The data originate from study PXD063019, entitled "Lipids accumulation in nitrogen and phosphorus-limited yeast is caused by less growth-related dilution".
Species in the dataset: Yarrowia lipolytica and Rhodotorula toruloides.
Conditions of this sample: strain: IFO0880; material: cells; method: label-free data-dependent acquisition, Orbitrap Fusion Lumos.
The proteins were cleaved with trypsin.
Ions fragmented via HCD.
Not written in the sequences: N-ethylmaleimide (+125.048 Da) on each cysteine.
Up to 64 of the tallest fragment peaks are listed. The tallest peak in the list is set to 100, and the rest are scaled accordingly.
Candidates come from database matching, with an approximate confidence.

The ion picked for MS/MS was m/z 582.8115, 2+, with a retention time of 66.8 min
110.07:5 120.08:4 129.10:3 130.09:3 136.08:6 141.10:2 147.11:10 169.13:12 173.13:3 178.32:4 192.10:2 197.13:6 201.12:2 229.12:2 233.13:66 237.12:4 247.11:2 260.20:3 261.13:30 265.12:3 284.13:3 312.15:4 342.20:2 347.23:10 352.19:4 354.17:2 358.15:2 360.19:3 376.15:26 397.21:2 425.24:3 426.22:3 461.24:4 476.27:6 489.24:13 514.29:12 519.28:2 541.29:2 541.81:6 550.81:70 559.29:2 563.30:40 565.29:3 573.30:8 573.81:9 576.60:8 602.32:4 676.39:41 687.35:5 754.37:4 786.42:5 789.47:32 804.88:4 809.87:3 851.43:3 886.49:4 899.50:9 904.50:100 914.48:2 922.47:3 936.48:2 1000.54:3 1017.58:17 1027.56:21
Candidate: M(ox)LDLLSESLK - secure
Modifications: oxidation on M1 | Calculated monoisotopic mass: 1163.6108 Da | Precursor mass error: -2.0 ppm | Explained intensity: 76% | Observed mass: 1163.608 Da
Peaks accounted for: y1 at 147.11, y2 at 260.20, y3 at 347.23, y4 at 476.27, y5 at 563.30, y6 at 676.39, y7 at 789.47, y8 at 904.50, y9 at 1017.58, b2 at 261.13, b3 at 376.15, b4 at 489.24, b5 at 602.32, y1-H2O at 129.10, y1-NH3 at 130.09, y8-H2O at 886.49, b2-CH4SO at 197.13, b3-CH4SO at 312.15, b3-H2O at 358.15, b4-CH4SO at 425.24, a2 at 233.13, a4 at 461.24, p-CH4SO 2+ at 550.81, p-H2O 2+ at 573.81, internal LS-CO at 173.13, internal LS at 201.12, internal LD at 229.12, internal LDL at 342.20